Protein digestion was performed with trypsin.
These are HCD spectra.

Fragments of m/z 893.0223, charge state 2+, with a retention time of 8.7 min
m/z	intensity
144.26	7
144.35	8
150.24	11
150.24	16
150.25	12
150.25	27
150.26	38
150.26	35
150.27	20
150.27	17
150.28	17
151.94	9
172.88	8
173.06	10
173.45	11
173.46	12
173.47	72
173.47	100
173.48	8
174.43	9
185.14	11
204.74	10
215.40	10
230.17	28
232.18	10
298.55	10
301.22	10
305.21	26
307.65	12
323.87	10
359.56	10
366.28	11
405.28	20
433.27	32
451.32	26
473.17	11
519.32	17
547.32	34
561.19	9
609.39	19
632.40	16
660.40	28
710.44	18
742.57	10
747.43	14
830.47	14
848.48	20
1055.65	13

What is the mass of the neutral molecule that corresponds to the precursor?
1784.030 Da = 2 × (m/z − 1.00728).

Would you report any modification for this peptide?
Yes. Modification list: an iTRAQ 8-plex tag on the N-terminus and an iTRAQ 8-plex tag on K11.

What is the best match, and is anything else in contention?
(itraq8)-QNLSTINTGTK(itraq8)
Estimated confidence: 99%
Other possibilities: none close

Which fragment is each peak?
| m/z | ion |
|---|---|
| 305.21 | whole tag |
| 405.28 | a1 |
| 433.27 | b1 |
| 451.32 | y1 |
| 519.32 | a2 |
| 547.32 | b2 |
| 609.39 | y3 |
| 632.40 | a3 |
| 660.40 | b3 |
| 710.44 | y4 |
| 747.43 | b4 |
| 830.47 | b5-H2O |
| 848.48 | b5 |

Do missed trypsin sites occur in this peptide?
It has none.

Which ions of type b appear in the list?
b1, b2, b3, b4 and b5.

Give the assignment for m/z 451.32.
The peak at m/z 451.32 is y1: the last residue (K), charge 1+.